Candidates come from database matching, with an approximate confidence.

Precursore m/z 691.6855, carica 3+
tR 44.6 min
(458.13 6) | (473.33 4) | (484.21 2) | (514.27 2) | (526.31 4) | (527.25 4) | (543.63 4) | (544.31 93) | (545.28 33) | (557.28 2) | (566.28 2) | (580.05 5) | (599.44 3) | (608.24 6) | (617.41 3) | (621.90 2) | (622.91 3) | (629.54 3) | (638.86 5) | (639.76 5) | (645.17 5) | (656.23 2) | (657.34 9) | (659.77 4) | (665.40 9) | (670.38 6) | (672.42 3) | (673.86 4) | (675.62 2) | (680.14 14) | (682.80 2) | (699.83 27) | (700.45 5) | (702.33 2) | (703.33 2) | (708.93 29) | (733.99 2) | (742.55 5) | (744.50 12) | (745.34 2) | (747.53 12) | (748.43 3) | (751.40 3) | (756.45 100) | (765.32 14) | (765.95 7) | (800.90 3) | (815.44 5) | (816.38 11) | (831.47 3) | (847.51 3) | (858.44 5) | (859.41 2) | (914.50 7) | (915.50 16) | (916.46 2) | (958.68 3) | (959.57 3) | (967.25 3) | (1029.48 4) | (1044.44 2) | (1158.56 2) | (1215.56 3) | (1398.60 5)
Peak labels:
m/z 544.31: y5
m/z 657.34: y6
m/z 744.50: y7
m/z 858.44: y8
m/z 1044.44: y10
m/z 1158.56: y11
m/z 703.33: b5
m/z 816.38: b6
m/z 915.50: b7
m/z 1029.48: b8
m/z 1215.56: b10
m/z 665.40: b11(2+)
m/z 708.93: b12(2+)
m/z 765.32: b13(2+)
m/z 526.31: y5-H2O
m/z 527.25: y5-NH3
m/z 699.83: b12-H2O(2+)
m/z 756.45: b13-H2O(2+)
m/z 545.28: y5 iso1
m/z 745.34: y7 iso1
m/z 859.41: y8 iso1
m/z 916.46: b7 iso1
Best candidate: [TMT6plex]-ATEN[Deamidated]GLVNGENSIPNGTR (confidence 0.55) / [TMT6plex]-ATENGLVN[Deamidated]GENSIPNGTR (confidence 0.15)
The fragments leave the site open.
Neutral mass: 2072.035 Da

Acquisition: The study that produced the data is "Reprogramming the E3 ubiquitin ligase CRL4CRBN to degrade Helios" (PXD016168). The sample comes from Homo sapiens. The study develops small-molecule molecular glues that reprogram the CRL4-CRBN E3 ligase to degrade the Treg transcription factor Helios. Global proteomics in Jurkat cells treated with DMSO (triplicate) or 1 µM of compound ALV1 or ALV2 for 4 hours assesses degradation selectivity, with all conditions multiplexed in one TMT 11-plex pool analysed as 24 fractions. The sample: run type: fraction series; strain: Jurkat; material: cells; health: T-cell acute lymphoblastic leukemia cell line; time: 4 hours; tmt channels: vehicle (DMSO) x3, ALV1 1 µM, ALV2 1 µM; fraction: 6. Proteolysis: trypsin. Fragmentation: CID; instrument: Orbitrap Fusion Lumos. Fragment tolerance: 0.5 m/z.